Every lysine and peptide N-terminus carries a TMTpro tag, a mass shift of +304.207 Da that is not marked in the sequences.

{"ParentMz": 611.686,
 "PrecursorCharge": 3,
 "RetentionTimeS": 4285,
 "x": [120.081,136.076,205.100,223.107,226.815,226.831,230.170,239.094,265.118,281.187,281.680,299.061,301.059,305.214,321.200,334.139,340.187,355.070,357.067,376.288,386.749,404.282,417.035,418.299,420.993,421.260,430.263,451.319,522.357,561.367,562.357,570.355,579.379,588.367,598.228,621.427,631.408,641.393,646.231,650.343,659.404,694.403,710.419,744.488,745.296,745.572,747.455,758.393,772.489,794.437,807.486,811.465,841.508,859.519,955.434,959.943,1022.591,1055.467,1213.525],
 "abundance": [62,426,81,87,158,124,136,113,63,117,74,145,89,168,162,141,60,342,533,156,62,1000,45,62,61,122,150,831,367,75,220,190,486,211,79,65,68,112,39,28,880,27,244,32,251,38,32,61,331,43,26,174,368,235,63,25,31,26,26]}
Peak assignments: 136.076 = imm(Y) | 265.118 = internal YT | 281.680 = y(2)-NH3++ | 305.214 = intact tag | 376.288 = a(1) | 404.282 = b(1) | 451.319 = y(1) | 561.367 = y(2)-H2O | 562.357 = y(2)-NH3 | 570.355 = b(3)-H2O | 579.379 = y(2) | 588.367 = b(3) | 631.408 = a(4) | 641.393 = b(4)-H2O | 659.404 = b(4) | 710.419 = y(3) | 744.488 = a(5) | 772.489 = b(5) | 794.437 = y(4)-NH3 | 811.465 = y(4) | 841.508 = b(6)-H2O | 859.519 = b(6) | 1022.591 = b(7)
Candidates, best first:
1) VPSALSYTMQK (prob. 99%)
Elemental formula: C70[13C]14H139N15[15N]4O23S; Theoretical neutral mass: 1832.0363 Da; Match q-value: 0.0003; Precursor neutral mass: 1832.036 Da; Order not fixed by the main ion series: P2-S3

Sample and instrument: Proteins were proteolysed with trypsin. Spectra from Orbitrap Fusion Lumos.